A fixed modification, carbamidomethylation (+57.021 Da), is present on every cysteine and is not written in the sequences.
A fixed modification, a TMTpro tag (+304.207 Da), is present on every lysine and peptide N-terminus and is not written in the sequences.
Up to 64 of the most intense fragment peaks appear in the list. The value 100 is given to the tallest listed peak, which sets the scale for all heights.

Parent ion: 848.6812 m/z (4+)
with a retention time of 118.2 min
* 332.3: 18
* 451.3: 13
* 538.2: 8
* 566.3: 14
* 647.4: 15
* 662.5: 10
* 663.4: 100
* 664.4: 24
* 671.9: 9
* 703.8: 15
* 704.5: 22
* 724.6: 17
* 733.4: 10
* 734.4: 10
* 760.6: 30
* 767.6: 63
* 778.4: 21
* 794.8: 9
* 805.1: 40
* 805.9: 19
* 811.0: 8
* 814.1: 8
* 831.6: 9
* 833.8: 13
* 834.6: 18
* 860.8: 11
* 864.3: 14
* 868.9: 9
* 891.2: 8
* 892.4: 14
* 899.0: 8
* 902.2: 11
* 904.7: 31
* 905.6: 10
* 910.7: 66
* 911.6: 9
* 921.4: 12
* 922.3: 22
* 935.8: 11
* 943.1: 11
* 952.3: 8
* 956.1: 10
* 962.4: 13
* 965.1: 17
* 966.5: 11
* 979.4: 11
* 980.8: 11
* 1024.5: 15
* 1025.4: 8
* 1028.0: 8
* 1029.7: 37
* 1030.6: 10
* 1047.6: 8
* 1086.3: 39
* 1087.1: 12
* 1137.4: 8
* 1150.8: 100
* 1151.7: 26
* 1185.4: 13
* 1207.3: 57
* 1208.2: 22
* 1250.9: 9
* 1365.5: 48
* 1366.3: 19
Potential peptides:
- LIDWLEDAESHLDSELEISNDPDK (99%)
Molecular formula: C136[13C]14H233N31[15N]4O53; Calculated monoisotopic mass: 3390.6964 Da; Matched intensity: 45%; From protein: Microtubule-actin cross-linking factor 1, isoforms 6/7 (MACF1, O94854); Location: 2690-2713; Species: Homo sapiens; Neutral mass: 3390.696 Da; Residues the ladder does not order: L1-L12
Fragment ions:
* 332.3 = y3 2+
* 451.3 = y1
* 566.3 = y2
* 663.4 = y3
* 664.4 = y3 M+1
* 778.4 = y4
* 833.8 = y12 2+
* 864.3 = b12 2+
* 892.4 = y5
* 921.4 = b13 2+
* 956.1 = b14-H2O 2+
* 962.4 = y6-NH3
* 965.1 = b14 2+
* 979.4 = y6
* 1029.7 = b15 2+
* 1086.3 = b16 2+
* 1150.8 = b17 2+
* 1207.3 = b18 2+
* 1250.9 = b19 2+
* 1365.5 = b21 2+

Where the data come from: Sample species: Homo sapiens. Conditions of this sample: material: retina (macular punch inferior to fovea); mixed in multiplex: post-mortem interval 12 h and 18 h, 7 donors; fraction: high pH fraction 23% acetonitrile. Protease for the digest: trypsin. These are CID spectra acquired on Orbitrap Eclipse. Fragment masses are of low resolution, good to about 0.5 m/z.